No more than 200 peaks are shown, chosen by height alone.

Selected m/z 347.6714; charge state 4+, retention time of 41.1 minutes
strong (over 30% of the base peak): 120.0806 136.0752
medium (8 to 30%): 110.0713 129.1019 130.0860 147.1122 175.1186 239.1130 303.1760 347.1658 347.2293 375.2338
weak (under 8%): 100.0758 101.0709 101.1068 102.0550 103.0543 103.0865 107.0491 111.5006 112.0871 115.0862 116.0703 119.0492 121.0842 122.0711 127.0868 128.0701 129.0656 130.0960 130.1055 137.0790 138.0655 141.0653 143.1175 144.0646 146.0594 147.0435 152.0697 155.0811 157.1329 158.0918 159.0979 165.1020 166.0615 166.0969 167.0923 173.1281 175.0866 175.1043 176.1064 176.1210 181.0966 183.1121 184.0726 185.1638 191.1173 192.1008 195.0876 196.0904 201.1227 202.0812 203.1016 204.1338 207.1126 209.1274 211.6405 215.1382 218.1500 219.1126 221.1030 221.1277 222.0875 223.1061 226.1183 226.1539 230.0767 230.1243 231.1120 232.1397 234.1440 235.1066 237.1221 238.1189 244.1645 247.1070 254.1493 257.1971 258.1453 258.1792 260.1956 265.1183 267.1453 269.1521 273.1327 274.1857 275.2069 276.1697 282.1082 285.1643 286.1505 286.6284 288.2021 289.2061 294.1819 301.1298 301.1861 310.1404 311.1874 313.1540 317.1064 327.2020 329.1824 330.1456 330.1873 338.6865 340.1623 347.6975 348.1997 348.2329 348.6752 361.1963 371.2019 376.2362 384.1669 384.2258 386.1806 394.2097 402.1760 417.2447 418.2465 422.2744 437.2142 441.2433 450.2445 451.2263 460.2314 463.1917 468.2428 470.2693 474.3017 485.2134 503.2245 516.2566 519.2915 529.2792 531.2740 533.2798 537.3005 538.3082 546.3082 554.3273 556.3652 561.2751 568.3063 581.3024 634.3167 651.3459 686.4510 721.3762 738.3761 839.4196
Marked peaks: {"101.1068": "imm. K", "110.0713": "imm. H", "120.0806": "imm. F", "121.0842": "imm. F iso1", "129.1019": "y1-18", "130.0860": "y1-17", "130.1055": "y1-18 iso1", "136.0752": "imm. Y", "137.0790": "imm. Y iso1", "147.1122": "y1", "184.0726": "internal SN-18", "202.0812": "internal SN", "211.6405": "y3^2", "221.1030": "internal TH-18", "221.1277": "a2", "230.0767": "internal ND", "231.1120": "b2-18", "237.1221": "internal YT-28", "239.1130": "internal TH", "247.1070": "internal YT-18", "257.1971": "y2-18", "258.1792": "y2-17", "265.1183": "internal YT", "269.1521": "y4^2", "273.1327": "internal HY-28", "275.2069": "y2", "276.1697": "internal FK", "301.1298": "internal HY", "317.1064": "internal SND", "384.1669": "internal THY-18", "386.1806": "b3", "402.1760": "internal THY", "422.2744": "y3", "503.2245": "internal THYT", "519.2915": "y4-18", "537.3005": "y4", "538.3082": "y4 iso1", "561.2751": "y9-18^2", "634.3167": "y5-17", "651.3459": "y5", "738.3761": "y6", "839.4196": "y7"}
Call: FTHYTSNDFKK
Assignment confidence: 0.99
Other possibilities: none found
Formula: C64H90N16O19
Monoisotopic mass: 1386.6568 Da
Mass error: -0.2 ppm
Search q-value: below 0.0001
Taxon: Saccharomyces cerevisiae

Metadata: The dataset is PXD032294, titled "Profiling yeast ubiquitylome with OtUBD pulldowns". The sample analysed here came from Saccharomyces cerevisiae. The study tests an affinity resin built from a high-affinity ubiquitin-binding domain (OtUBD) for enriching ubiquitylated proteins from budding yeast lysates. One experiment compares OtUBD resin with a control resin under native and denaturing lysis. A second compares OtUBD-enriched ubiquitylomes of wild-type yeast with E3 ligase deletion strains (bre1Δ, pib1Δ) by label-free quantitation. The protein sample was treated with trypsin for digestion. The mass spectrometer used for acquisition was Q Exactive.